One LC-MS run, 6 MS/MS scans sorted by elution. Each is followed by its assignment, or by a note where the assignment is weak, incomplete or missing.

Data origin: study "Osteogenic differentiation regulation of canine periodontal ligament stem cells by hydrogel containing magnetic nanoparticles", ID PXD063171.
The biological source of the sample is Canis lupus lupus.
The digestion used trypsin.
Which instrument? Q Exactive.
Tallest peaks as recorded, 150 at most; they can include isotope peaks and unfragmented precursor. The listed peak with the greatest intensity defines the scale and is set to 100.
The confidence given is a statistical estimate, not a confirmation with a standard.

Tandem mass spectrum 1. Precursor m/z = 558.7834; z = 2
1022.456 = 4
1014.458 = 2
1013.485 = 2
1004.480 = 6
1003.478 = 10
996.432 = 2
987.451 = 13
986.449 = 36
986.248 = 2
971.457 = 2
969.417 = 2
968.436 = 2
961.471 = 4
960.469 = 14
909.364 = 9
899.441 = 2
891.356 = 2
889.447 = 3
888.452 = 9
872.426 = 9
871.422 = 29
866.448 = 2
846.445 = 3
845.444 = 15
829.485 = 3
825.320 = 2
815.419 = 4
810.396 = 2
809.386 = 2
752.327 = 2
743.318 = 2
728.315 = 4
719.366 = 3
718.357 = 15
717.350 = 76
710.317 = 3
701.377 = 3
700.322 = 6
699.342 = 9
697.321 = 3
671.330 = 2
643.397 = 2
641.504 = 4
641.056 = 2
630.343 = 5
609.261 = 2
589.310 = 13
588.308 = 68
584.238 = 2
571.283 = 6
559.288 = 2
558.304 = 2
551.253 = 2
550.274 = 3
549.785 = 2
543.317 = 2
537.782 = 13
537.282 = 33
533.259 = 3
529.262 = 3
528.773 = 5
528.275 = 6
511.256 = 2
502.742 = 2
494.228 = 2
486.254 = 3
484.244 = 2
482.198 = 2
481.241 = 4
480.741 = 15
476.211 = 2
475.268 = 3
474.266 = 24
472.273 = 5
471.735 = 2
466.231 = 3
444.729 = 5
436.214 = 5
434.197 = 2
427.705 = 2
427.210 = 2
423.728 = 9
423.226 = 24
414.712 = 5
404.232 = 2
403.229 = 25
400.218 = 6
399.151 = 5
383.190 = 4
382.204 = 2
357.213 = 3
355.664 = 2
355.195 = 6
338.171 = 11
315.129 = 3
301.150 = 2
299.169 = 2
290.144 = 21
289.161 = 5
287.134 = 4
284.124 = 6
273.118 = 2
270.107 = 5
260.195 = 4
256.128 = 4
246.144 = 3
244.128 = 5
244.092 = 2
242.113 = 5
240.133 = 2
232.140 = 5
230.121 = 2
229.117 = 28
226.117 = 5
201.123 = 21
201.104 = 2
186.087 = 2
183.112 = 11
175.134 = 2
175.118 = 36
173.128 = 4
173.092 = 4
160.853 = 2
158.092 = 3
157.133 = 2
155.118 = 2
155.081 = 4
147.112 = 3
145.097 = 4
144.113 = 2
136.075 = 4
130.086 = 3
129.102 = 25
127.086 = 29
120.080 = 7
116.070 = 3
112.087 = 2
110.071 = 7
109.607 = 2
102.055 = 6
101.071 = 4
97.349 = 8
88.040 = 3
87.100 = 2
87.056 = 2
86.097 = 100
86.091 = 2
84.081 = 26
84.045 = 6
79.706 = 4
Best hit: LDK[Carbamyl]ENALDR
Chance of being right: 40%
Lower-ranked matches: LDK[Carbamyl]ENAIDR (confidence 40%); [Carbamyl]-LDKENALDR (confidence 10%)
Assignments (first sequence): 84.045 = immonium E-H2O, 86.097 = immonium L/I, 87.056 = immonium N, 87.100 = immonium L/I isotope, 88.040 = immonium D, 102.055 = immonium E, 112.087 = immonium R-NH3, 158.092 = y1-NH3, 175.118 = y1, 186.087 = internal NA, 201.123 = a2, 229.117 = b2, 230.121 = b2 isotope, 244.092 = internal EN, 256.128 = b4-H2O 2+, 273.118 = y2-NH3, 287.134 = internal DK[Carbamyl], 290.144 = y2, 299.169 = internal NAL, 301.150 = internal K[Carbamyl]E, 315.129 = internal ENA, 382.204 = b3-H2O, 383.190 = b3-NH3, 400.218 = b3, 403.229 = y3, 404.232 = y3 isotope, 436.214 = y7-NH3 2+, 444.729 = y7 2+, 474.266 = y4, 475.268 = y4 isotope, 529.262 = b4, 550.274 = precursor-NH3 2+, 571.283 = y5-NH3, 588.308 = y5, 589.310 = y5 isotope, 699.342 = y6-H2O, 700.322 = y6-NH3, 717.350 = y6, 718.357 = y6 isotope, 719.366 = y6 2nd isotope, 871.422 = y7-NH3, 872.426 = y7-NH3 isotope, 888.452 = y7, 889.447 = y7 isotope, 986.449 = y8-NH3, 987.451 = y8-NH3 isotope, 1003.478 = y8, 1004.480 = y8 isotope

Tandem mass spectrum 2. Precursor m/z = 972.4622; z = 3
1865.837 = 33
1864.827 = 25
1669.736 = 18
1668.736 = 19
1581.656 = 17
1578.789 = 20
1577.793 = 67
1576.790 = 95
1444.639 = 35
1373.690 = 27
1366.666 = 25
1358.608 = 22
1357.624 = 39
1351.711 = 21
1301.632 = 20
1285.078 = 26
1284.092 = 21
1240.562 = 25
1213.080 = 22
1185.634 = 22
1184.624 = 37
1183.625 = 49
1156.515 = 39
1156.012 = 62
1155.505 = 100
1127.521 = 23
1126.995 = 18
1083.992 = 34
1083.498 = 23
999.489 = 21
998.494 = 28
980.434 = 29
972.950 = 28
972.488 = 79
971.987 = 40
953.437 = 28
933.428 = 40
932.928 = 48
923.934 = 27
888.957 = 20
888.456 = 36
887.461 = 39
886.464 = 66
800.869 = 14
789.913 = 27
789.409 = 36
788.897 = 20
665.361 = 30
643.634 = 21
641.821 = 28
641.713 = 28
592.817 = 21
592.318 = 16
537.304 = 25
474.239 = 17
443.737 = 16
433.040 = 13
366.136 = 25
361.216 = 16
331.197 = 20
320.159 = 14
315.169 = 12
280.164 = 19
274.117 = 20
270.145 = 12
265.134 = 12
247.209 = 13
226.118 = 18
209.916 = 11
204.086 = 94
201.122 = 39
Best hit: SIFSGIGSTAEPVSHSTTSDYQWDVSR selected as M+1
Chance of being right: 90%
Lower-ranked matches: n/a
PTMs: none
Chemical formula: C126H188N34O46
Monoisotopic mass: 2913.3417 Da
Backbone bonds with an ion: 13 of 26
Protein: Metadherin (A0A8C0PCV7)
Residues whose order the peaks leave open: S1-I2, G5-G7, T9-E11, P12-V13, S14-H15, Y21-D24, V25-R27
Assignments: 201.122 = b2, 361.216 = y3, 474.239 = b5-H2O, 923.934 = b19 2+, 932.928 = y16 2+, 933.428 = y16 2+ isotope, 953.437 = y7, 1083.498 = y19 2+, 1083.992 = y19 2+ isotope, 1126.995 = y20 2+, 1155.505 = y9, 1156.515 = y9 isotope, 1240.562 = y23 2+, 1284.092 = y24 2+, 1357.624 = y11, 1444.639 = y12, 1668.736 = y14, 1669.736 = y14 isotope, 1864.827 = y16, 1865.837 = y16 isotope

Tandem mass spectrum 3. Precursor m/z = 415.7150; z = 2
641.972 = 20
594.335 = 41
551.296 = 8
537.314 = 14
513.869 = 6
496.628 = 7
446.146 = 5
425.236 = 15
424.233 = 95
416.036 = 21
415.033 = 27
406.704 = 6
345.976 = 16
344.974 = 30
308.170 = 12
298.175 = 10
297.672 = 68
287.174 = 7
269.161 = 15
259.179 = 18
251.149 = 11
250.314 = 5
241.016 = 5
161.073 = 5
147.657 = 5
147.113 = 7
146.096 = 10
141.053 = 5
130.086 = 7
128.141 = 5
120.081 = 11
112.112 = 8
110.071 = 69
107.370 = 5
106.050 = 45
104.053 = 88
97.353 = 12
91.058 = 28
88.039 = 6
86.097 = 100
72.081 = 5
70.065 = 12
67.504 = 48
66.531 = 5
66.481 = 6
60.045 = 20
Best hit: [Delta:H(2)C(2)]-LFHLGMS
Chance of being right: 85%
Lower-ranked matches: n/a
PTMs: an acetaldehyde adduct on the N-terminus
Monoisotopic mass: 829.4156 Da
Precursor error: -0.2 ppm
Backbone bonds with an ion: 5 of 6
Protein: Sulfide:quinone oxidoreductase, mitochondrial (SQOR, A0A8C0RIL1)
Residues whose order the peaks leave open: L1-F2
Assignments: 60.045 = immonium S, 86.097 = immonium L/I, 88.039 = y1-H2O, 104.053 = immonium M, 106.050 = y1, 110.071 = immonium H, 112.112 = a1, 120.081 = immonium F, 251.149 = internal HL, 259.179 = a2, 269.161 = b4 2+, 287.174 = b2, 297.672 = b5 2+, 298.175 = b5 2+ isotope, 308.170 = internal HLG, 406.704 = precursor-H2O 2+, 424.233 = b3, 425.236 = b3 isotope, 537.314 = b4, 594.335 = b5

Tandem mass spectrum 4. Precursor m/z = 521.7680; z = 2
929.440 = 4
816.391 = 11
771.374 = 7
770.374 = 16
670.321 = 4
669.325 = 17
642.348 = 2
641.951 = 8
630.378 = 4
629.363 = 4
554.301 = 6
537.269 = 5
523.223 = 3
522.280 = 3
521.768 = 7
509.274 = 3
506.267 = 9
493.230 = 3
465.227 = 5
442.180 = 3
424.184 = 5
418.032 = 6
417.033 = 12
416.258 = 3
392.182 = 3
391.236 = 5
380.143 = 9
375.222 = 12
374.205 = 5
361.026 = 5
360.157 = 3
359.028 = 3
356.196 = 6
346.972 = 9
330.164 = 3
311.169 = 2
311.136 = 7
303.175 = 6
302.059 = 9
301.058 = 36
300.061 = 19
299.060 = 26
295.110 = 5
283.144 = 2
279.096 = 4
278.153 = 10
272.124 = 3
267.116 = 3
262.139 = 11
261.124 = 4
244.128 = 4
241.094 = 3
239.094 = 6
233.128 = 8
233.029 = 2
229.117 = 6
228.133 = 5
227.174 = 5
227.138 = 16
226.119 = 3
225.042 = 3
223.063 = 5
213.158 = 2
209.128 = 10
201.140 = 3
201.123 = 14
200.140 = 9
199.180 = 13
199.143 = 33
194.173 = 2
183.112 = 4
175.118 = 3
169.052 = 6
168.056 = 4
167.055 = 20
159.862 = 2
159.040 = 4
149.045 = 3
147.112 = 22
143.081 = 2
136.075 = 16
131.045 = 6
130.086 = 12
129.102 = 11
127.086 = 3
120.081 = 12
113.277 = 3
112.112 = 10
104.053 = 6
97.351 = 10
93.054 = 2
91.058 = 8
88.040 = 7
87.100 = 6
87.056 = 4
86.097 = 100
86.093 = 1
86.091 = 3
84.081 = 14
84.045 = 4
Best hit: no reliable match

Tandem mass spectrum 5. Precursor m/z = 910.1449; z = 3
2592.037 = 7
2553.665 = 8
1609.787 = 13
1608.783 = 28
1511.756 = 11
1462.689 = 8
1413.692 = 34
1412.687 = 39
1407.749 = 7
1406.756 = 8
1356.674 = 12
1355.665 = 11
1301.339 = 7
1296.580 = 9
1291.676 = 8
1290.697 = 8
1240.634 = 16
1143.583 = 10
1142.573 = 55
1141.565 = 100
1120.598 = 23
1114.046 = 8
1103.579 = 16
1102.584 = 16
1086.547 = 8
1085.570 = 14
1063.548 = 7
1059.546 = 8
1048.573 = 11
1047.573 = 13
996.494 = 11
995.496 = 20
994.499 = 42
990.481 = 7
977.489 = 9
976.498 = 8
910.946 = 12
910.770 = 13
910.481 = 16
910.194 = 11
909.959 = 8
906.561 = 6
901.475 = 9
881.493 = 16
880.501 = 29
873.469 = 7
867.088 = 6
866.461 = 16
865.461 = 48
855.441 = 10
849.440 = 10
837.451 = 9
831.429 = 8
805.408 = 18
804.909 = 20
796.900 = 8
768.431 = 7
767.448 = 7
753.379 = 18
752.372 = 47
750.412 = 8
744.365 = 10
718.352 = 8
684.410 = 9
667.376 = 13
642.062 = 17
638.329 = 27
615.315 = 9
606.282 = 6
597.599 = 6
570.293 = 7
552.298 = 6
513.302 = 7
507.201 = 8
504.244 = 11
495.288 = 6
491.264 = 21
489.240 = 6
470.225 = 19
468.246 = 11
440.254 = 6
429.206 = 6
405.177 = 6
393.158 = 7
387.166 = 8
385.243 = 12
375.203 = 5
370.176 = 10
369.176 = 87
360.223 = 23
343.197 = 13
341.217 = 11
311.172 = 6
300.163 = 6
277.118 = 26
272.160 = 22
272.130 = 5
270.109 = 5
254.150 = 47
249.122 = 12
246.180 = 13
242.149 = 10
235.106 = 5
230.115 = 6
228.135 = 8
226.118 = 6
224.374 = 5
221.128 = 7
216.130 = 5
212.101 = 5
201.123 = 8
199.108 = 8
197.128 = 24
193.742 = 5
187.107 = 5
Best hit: ATVLQK[Carbamyl]TSFTPVGDVFELNFMNVK
Chance of being right: 90%
Lower-ranked matches: n/a
PTMs: carbamylation on K6
Chemical formula: C124H194N30O37S
Monoisotopic mass: 2727.3942 Da
Precursor error: +6.8 ppm
Backbone bonds with an ion: 18 of 23
Protein: Dolichyl-diphosphooligosaccharide--protein glycosyltransferase subunit 2 (RPN2, F1PCT7)
Residues whose order the peaks leave open: A1-V3, T7-F9, V23-K24
Assignments: 197.128 = internal PV, 199.108 = internal TP, 201.123 = internal TV, 221.128 = internal FT-CO, 228.135 = internal LN, 235.106 = internal SF, 242.149 = internal LQ, 246.180 = y2, 249.122 = internal FT, 254.150 = b3-H2O, 272.160 = b3, 277.118 = internal FE, 300.163 = internal QK[Carbamyl], 341.217 = internal VLQ, 343.197 = y3-NH3, 360.223 = y3, 369.176 = internal PVGD, 370.176 = internal PVGD isotope, 375.203 = internal LNF, 385.243 = b4, 393.158 = internal NFM, 468.246 = internal PVGDV, 489.240 = y8-NH3 2+, 491.264 = y4, 495.288 = b5-H2O, 504.244 = internal FELN, 507.201 = internal NFMN, 513.302 = b5, 552.298 = b10-NH3 2+, 615.315 = internal PVGDVF, 638.329 = y5, 667.376 = b6-NH3, 684.410 = b6, 752.372 = y6, 753.379 = y6 isotope, 767.448 = b7-H2O, 768.431 = b7-NH3, 804.909 = y14 2+, 805.408 = y14 2+ isotope, 855.441 = y15 2+, 865.461 = y7, 866.461 = y7 isotope, 976.498 = y8-H2O, 977.489 = y8-NH3, 994.499 = y8, 995.496 = y8 isotope, 996.494 = y8 2nd isotope, 1102.584 = b10-H2O, 1103.579 = b10-H2O isotope, 1120.598 = b10, 1141.565 = y9, 1142.573 = y9 isotope, 1143.583 = y9 2nd isotope, 1240.634 = y10, 1355.665 = y11, 1356.674 = y11 isotope, 1412.687 = y12, 1413.692 = y12 isotope, 1511.756 = y13, 1608.783 = y14, 1609.787 = y14 isotope

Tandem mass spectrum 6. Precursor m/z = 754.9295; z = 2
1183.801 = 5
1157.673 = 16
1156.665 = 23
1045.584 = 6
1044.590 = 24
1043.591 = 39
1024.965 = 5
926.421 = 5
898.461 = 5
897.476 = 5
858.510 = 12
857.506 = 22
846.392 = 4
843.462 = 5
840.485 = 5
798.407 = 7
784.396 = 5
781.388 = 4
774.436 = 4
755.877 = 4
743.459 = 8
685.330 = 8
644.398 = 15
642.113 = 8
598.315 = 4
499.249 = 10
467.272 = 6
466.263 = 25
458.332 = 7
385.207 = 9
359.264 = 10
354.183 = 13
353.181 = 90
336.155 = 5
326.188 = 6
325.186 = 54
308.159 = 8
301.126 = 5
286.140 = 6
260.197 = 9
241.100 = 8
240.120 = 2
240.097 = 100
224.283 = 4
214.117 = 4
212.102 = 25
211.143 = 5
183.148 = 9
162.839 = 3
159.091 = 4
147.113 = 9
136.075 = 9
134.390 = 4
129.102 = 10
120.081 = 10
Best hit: [Formyl]-NPILWNVADVVIK
Chance of being right: 85%
Lower-ranked matches: n/a
PTMs: formylation on the N-terminus
Chemical formula: C71H113N17O19
Monoisotopic mass: 1507.8399 Da
Precursor error: +3.0 ppm
Backbone bonds with an ion: 10 of 12
Protein: Dolichyl-diphosphooligosaccharide--protein glycosyltransferase subunit 2 (RPN2, F1PCT7)
Residues whose order the peaks leave open: N1-P2, A8-D9
Assignments: 129.102 = y1-H2O, 147.113 = y1, 159.091 = immonium W, 183.148 = internal PI-CO, 211.143 = internal PI, 212.102 = a2, 214.117 = internal NV, 240.097 = b2, 241.100 = b2 isotope, 260.197 = y2, 286.140 = internal VAD, 301.126 = internal WN, 325.186 = a3, 326.188 = a3 isotope, 336.155 = b3-NH3, 353.181 = b3, 354.183 = b3 isotope, 359.264 = y3, 385.207 = internal VADV, 458.332 = y4, 466.263 = b4, 644.398 = y6, 743.459 = y7, 840.485 = y8-NH3, 857.506 = y8, 858.510 = y8 isotope, 1043.591 = y9, 1044.590 = y9 isotope, 1045.584 = y9 2nd isotope, 1156.665 = y10, 1157.673 = y10 isotope